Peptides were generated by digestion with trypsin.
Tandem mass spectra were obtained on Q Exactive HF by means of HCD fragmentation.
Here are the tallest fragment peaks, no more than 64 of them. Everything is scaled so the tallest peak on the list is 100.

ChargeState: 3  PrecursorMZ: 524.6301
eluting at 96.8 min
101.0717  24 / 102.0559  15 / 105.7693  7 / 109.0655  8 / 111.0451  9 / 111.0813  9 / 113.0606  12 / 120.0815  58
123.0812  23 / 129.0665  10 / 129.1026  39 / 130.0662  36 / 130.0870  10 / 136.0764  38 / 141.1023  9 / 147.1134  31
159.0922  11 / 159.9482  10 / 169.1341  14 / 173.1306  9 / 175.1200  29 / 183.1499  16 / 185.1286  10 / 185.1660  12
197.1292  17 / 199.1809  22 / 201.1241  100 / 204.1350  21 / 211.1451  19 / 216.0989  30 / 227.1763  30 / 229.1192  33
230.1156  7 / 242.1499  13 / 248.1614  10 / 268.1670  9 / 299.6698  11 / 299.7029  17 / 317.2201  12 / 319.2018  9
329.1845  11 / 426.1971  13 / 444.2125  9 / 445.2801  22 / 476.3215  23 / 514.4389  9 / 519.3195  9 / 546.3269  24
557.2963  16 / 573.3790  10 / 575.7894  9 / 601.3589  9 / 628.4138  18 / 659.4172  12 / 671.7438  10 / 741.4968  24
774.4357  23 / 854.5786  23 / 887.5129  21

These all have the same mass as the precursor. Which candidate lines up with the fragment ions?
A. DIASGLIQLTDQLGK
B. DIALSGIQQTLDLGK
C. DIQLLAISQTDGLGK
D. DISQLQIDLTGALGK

It's D: DISQLQIDLTGALGK.

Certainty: 99%
Assigned peaks: 101.0717 imm(Q); 129.1026 y1-H2O; 130.0870 y1-NH3; 147.1134 y1; 201.1241 a2; 204.1350 y2; 229.1192 b2; 230.1156 internal-TGA; 242.1499 internal-GAL; 317.2201 y3; 329.1845 internal-ISQ; 426.1971 b4-H2O; 444.2125 b4; 445.2801 y5; 546.3269 y6; 557.2963 b5; 659.4172 y7; 774.4357 y8